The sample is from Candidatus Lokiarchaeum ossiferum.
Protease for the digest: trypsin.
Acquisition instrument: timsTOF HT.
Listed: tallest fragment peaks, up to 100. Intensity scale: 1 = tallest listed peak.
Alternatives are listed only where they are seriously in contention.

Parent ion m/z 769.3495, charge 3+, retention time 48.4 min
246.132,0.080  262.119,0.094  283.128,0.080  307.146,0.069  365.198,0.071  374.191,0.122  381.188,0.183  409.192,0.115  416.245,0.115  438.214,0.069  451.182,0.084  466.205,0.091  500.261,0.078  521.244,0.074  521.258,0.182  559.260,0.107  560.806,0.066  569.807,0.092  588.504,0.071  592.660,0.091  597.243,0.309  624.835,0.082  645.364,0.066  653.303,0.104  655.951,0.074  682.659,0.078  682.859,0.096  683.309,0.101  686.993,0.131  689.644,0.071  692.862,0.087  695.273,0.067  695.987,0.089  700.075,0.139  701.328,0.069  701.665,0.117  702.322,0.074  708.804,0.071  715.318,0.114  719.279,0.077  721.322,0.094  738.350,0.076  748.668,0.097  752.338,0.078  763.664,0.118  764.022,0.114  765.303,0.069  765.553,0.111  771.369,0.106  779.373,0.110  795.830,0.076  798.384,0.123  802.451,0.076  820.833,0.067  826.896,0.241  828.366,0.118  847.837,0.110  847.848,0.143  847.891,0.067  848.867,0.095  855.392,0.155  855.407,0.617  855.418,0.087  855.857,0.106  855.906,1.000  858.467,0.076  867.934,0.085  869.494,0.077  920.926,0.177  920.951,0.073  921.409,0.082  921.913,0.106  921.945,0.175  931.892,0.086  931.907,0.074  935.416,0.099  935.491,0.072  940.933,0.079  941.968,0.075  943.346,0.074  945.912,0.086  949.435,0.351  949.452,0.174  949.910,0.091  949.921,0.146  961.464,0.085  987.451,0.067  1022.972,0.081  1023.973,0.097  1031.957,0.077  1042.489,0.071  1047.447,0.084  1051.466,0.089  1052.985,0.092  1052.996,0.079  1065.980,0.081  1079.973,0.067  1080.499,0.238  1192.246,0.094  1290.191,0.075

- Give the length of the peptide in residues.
  Length: 23 residues.

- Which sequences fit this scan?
  * FGGFGMGGCEPEHMGLSPVPATK	99%

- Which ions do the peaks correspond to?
  416.25 = y4, 869.49 = y9, 798.38 = y15^2, 826.90 = y16^2, 855.41 = y17^2, 920.93 = y18^2, 949.44 = y19^2, 1022.97 = y20^2, 1051.47 = y21^2, 701.33 = y21^3, 1079.97 = y22^2, 262.12 = b3, 409.19 = b4, 466.21 = b5, 597.24 = b6, 943.35 = b10, 719.28 = b14^2, 847.84 = b17^2, 945.91 = b19^2, 624.84 = y12-18^2, 738.35 = y14-17^2, 940.93 = y19-17^2, 1042.49 = y21-18^2, 438.21 = a5, 763.66 = p-17^3, 701.67 = y21^3 isotope, 855.91 = y17^2 isotope